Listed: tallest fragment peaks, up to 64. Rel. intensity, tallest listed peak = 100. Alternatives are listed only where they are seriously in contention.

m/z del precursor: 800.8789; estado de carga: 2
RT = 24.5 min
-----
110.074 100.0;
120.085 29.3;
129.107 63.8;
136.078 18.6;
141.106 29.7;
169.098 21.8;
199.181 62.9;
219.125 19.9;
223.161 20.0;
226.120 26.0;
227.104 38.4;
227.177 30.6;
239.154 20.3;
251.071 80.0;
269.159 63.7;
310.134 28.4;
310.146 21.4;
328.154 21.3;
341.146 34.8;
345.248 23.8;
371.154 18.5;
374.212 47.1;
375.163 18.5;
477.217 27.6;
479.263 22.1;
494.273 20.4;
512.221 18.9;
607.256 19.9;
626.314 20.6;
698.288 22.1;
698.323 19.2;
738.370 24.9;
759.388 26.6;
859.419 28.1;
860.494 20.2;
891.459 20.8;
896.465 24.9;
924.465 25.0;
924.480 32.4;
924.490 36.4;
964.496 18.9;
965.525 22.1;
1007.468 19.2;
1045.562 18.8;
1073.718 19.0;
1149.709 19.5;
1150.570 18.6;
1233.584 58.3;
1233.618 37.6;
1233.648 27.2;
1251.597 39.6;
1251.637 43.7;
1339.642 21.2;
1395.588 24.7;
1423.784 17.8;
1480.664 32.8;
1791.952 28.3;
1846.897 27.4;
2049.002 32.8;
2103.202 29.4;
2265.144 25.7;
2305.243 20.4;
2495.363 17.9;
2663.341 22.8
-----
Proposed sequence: LIM[+15.9949]VQHWPETVCE, 99%
Formula: C71H109N17O21S2; Calculated monoisotopic mass: 1599.7425 Da; Precursor error: +0.4 ppm; Bonds covered: 6 of 12; Source protein: Ribonuclease T2 (RNASET2, O00584); Protein's organism: Homo sapiens; Measured neutral mass: 1599.743 Da; Stretches of unproven order: V4-W7, P8-E9, C12-E13
Peaks accounted for:
-----
110.074 100.0 = immonium H;
120.085 29.3 = ?;
129.107 63.8 = ?;
136.078 18.6 = ?;
141.106 29.7 = ?;
169.098 21.8 = ?;
199.181 62.9 = a2;
219.125 19.9 = ?;
223.161 20.0 = ?;
226.120 26.0 = ?;
227.104 38.4 = ?;
227.177 30.6 = b2;
239.154 20.3 = ?;
251.071 80.0 = y2;
269.159 63.7 = ?;
310.134 28.4 = ?;
310.146 21.4 = ?;
328.154 21.3 = internal PET;
341.146 34.8 = ?;
345.248 23.8 = ?;
371.154 18.5 = ?;
374.212 47.1 = b3;
375.163 18.5 = ?;
477.217 27.6 = ?;
479.263 22.1 = ?;
494.273 20.4 = ?;
512.221 18.9 = ?;
607.256 19.9 = ?;
626.314 20.6 = b10(2+);
698.288 22.1 = ?;
698.323 19.2 = ?;
738.370 24.9 = ?;
759.388 26.6 = ?;
859.419 28.1 = ?;
860.494 20.2 = ?;
891.459 20.8 = ?;
896.465 24.9 = ?;
924.465 25.0 = ?;
924.480 32.4 = b7;
924.490 36.4 = ?;
964.496 18.9 = ?;
965.525 22.1 = ?;
1007.468 19.2 = ?;
1045.562 18.8 = ?;
1073.718 19.0 = ?;
1149.709 19.5 = ?;
1150.570 18.6 = b9;
1233.584 58.3 = ?;
1233.618 37.6 = b10-H2O;
1233.648 27.2 = ?;
1251.597 39.6 = ?;
1251.637 43.7 = b10;
1339.642 21.2 = ?;
1395.588 24.7 = ?;
1423.784 17.8 = ?;
1480.664 32.8 = ?;
1791.952 28.3 = ?;
1846.897 27.4 = ?;
2049.002 32.8 = ?;
2103.202 29.4 = ?;
2265.144 25.7 = ?;
2305.243 20.4 = ?;
2495.363 17.9 = ?;
2663.341 22.8 = ?
-----

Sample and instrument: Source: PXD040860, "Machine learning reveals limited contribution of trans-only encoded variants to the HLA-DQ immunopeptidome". This one is from Homo sapiens. Experimental condition: run type: fraction series; strain: IHW09084; material: HLA-homozygous B lymphoblastoid cells; medium: RPMI with 15% fetal bovine serum and sodium pyruvate; extract: HLA-DQ-bound peptides (SPVL3 antibody affinity eluate); fraction: RP-HPLC fraction 23. The peptides under study were measured in the absence of a protease digestion step. Which instrument? TripleTOF 5600.